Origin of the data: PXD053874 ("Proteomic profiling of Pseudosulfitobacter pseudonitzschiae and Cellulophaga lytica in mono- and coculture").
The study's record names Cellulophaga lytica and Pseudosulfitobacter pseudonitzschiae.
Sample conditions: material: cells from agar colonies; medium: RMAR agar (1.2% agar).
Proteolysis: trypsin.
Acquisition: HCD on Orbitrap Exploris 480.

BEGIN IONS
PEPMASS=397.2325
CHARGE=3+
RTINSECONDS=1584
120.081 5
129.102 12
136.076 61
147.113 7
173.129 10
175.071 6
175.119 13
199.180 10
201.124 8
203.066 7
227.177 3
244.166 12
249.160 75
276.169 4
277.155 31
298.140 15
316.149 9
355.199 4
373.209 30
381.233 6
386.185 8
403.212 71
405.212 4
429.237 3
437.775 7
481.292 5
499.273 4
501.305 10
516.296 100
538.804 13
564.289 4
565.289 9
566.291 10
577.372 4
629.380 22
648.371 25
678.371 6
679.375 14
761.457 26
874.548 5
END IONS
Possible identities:
  IDSLLFKPEK (0.98)
PTMs: none
Calculated mass: 1188.6754 Da
Precursor error: +0.2 ppm
Cleavages seen: 8 of 9
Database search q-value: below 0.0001
Protein match: Polyribonucleotide nucleotidyltransferase (pnp, F0RB86)
Observed mass: 1188.676 Da
Residues the ladder does not order: P8-E9
Ion assignments: {"imm F": 120.081, "y1-H2O": 129.102, "y1": 147.113, "a2": 201.124, "b3-H2O": 298.140, "b3": 316.149, "y3-H2O": 355.199, "y3": 373.209, "y6^2": 381.233, "b4": 429.237, "y7^2": 437.775, "y8^2": 481.292, "y4": 501.305, "y9^2": 538.804, "y5": 648.371, "y6": 761.457, "y7": 874.548}